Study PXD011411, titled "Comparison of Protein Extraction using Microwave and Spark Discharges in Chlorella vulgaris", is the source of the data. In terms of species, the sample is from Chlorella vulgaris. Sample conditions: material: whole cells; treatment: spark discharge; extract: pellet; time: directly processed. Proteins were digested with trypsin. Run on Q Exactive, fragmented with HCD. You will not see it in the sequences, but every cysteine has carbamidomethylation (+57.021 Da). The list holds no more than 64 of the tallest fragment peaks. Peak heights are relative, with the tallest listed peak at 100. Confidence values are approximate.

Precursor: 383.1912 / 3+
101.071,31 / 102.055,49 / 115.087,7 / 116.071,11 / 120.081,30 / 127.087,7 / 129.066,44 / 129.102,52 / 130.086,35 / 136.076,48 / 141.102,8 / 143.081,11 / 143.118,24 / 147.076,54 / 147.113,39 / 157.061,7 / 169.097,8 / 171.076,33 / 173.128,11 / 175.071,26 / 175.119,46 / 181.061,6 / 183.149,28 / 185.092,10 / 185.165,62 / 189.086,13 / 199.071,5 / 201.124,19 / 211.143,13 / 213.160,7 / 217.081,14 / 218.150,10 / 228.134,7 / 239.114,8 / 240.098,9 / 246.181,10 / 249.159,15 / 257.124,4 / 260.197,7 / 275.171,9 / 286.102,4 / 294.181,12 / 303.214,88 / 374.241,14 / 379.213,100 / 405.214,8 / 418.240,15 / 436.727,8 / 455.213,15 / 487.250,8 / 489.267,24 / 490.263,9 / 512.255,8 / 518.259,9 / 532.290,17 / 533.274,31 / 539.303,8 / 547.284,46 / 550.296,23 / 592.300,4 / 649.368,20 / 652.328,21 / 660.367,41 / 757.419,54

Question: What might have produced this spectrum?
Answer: SSTDPLEDKR
Posterior probability: 99%
Alternative assignments: none found

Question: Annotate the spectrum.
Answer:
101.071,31 [?] / 102.055,49 [E immonium] / 115.087,7 [?] / 116.071,11 [?] / 120.081,30 [?] / 127.087,7 [?] / 129.066,44 [?] / 129.102,52 [?] / 130.086,35 [?] / 136.076,48 [?] / 141.102,8 [?] / 143.081,11 [?] / 143.118,24 [?] / 147.076,54 [a2] / 147.113,39 [?] / 157.061,7 [b2-H2O] / 169.097,8 [?] / 171.076,33 [?] / 173.128,11 [?] / 175.071,26 [b2] / 175.119,46 [y1] / 181.061,6 [?] / 183.149,28 [?] / 185.092,10 [?] / 185.165,62 [?] / 189.086,13 [?] / 199.071,5 [?] / 201.124,19 [?] / 211.143,13 [?] / 213.160,7 [?] / 217.081,14 [?] / 218.150,10 [?] / 228.134,7 [?] / 239.114,8 [?] / 240.098,9 [?] / 246.181,10 [?] / 249.159,15 [?] / 257.124,4 [?] / 260.197,7 [?] / 275.171,9 [?] / 286.102,4 [?] / 294.181,12 [?] / 303.214,88 [y2] / 374.241,14 [?] / 379.213,100 [y6++] / 405.214,8 [?] / 418.240,15 [y3] / 436.727,8 [y7++] / 455.213,15 [int DPLE] / 487.250,8 [y8++] / 489.267,24 [?] / 490.263,9 [?] / 512.255,8 [?] / 518.259,9 [?] / 532.290,17 [?] / 533.274,31 [?] / 539.303,8 [?] / 547.284,46 [y4] / 550.296,23 [?] / 592.300,4 [?] / 649.368,20 [?] / 652.328,21 [?] / 660.367,41 [y5] / 757.419,54 [y6]

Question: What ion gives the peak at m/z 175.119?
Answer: m/z 175.119 = y1; the last residue (R), charge 1+.

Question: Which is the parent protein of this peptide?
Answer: CP12 domain-containing protein (D9Q98_003422, A0A9D4TT36), residues 83 to 92.